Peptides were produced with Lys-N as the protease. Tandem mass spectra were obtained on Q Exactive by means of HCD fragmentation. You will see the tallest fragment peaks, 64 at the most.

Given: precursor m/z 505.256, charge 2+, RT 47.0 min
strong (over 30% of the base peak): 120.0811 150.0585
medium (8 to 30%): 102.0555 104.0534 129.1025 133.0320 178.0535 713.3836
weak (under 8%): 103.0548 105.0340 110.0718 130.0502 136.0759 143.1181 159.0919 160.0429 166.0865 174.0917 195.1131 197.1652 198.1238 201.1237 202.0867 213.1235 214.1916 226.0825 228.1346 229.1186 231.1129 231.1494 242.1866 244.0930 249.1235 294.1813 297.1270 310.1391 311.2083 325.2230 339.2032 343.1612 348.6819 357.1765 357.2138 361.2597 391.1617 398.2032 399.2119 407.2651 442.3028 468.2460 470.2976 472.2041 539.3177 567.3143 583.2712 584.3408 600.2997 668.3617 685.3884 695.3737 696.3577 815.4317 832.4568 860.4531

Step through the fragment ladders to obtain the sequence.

Precursor (2+) at m/z 505.256: neutral mass 1008.497 Da.

The b series is read from the N-terminus and starts from a proton (1.007):
b2 242.1866: +241.1793 = a gap that may be K + L/I (this step gives no order)
b3 357.2138: +115.0272 = D
b4 470.2976: +113.0838 = L/I
b5 584.3408: +114.0432 = N
b6 713.3836: +129.0428 = E
b7 860.4531: +147.0695 = F
From the last b ion to the whole peptide (MH+ - H2O): 131.04 = M

So far the sequence reads (241.1793 Da)DLNEFM, with masses in place of the unread parts. L is written for L/I.

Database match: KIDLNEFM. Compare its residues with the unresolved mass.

The gap of 241.1793 is KI, calculated 241.179.
Peptide mass: 1008.495 Da (calculated).

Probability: 0.99
Explained peaks:
ion	m/z
imm E	102.0555
imm M	104.0534
imm F	120.0811
y1	150.0585
int(ID-CO)	201.1237
a2	214.1916
int(NE-H2O)	226.0825
int(LN)	228.1346
int(ID)	229.1186
b2	242.1866
int(NE)	244.0930
y2	297.1270
b3-H2O	339.2032
int(DLN)	343.1612
b6-NH3++	348.6819
int(LNE)	357.1765
b3	357.2138
int(NEF)	391.1617
a4	442.3028
b4	470.2976
int(DLNE)	472.2041
b5-NH3	567.3143
b5	584.3408
a6	685.3884
b6-H2O	695.3737
b6-NH3	696.3577
b6	713.3836
a7	832.4568
b7	860.4531